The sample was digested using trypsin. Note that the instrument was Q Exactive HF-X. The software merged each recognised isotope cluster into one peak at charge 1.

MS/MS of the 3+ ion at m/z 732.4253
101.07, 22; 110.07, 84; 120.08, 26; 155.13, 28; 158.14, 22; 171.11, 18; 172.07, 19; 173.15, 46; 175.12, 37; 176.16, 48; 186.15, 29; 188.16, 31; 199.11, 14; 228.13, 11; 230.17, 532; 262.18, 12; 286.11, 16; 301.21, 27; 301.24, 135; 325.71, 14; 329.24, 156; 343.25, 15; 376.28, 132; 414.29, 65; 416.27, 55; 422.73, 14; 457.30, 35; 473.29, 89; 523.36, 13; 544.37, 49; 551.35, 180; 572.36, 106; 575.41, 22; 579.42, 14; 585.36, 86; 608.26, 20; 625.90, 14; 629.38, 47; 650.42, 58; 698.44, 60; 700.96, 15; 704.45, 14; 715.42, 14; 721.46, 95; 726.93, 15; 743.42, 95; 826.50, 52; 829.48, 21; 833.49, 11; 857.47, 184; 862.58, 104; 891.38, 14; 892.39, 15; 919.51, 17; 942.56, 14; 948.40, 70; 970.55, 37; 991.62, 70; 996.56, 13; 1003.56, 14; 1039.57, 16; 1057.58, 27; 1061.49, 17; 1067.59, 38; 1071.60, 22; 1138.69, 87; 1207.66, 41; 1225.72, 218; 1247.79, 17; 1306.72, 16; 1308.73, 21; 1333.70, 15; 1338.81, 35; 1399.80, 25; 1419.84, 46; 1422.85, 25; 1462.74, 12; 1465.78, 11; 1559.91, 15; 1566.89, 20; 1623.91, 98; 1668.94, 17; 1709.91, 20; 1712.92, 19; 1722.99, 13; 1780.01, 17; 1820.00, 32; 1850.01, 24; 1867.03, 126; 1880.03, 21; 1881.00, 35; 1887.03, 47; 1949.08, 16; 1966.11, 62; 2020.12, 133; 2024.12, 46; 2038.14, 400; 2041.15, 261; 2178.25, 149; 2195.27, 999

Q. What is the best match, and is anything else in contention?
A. (+229.16)-VSGVGNNISFEEK(+229.16)K(+229.16)
Reliability: 99%

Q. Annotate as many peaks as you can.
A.
- 376.28: y(1)
- 862.58: y(3)
- 991.62: y(4)
- 1138.69: y(5)
- 1225.72: y(6)
- 1338.81: y(7)
- 726.93: y(8)++
- 1566.89: y(9)
- 1623.91: y(10)
- 1722.99: y(11)
- 1780.01: y(12)
- 1867.03: y(13)
- 329.24: b(1)
- 416.27: b(2)
- 473.29: b(3)
- 572.36: b(4)
- 629.38: b(5)
- 743.42: b(6)
- 857.47: b(7)
- 970.55: b(8)
- 1057.58: b(9)
- 1333.70: b(11)
- 1462.74: b(12)
- 1820.00: b(13)
- 1850.01: y(13)-NH3
- 1039.57: b(9)-H2O
- 301.24: a(1)
- 544.37: a(4)
- 829.48: a(7)
- 942.56: a(8)
- 2195.27: parent
- 286.11: GNN internal
- 120.08: immonium F
- 230.17: cleaved tag

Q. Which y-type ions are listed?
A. y1, y3, y4, y5, y6, y7, y8, y9, y10, y11, y12 and y13.

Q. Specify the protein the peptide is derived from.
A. Alpha-2-macroglobulin-like protein 1 (A2ML1, A8K2U0), residues 98 to 111.